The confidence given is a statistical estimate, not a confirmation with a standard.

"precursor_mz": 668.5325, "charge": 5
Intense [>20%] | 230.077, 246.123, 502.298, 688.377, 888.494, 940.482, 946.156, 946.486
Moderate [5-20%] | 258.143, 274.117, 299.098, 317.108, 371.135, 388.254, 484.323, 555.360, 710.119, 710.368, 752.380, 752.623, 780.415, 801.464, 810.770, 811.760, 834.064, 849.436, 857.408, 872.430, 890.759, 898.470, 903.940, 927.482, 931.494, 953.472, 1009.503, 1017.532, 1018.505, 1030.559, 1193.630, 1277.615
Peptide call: NDSWGSFDLRAAIVYHTKEMESIWNLQK (probable, 90%)
PTMs: none; Calculated mass: 3337.6190 Da; Explained intensity: 63%; From protein: FMR1-interacting protein NUFIP2 (Nufip2, Q5F2E7); Location: 647-674; Precursor neutral mass: 3337.626 Da
Ions assigned:
- y3 +LQK, 388.254
- y4 +N, 502.298
- y5 +W, 688.377
- y6 +I, 801.464
- y7 +S, 888.494
- y8 +E, 1017.532
- y10 +EM, 1277.615
- y14²⁺, 903.940
- y15²⁺ +V, 953.472
- y20³⁺, 810.770
- y24³⁺, 946.156
- b2 +ND, 230.077
- b3 +S, 317.108
- y2-NH3, 258.143
- b3-H2O, 299.098
- int SW-CO, 246.123
- int SW, 274.117
- y24³⁺+i, 946.486

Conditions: Taxon: Mus musculus. Digestion of the proteins employed trypsin. Which instrument and fragmentation? Q Exactive HF-X and HCD.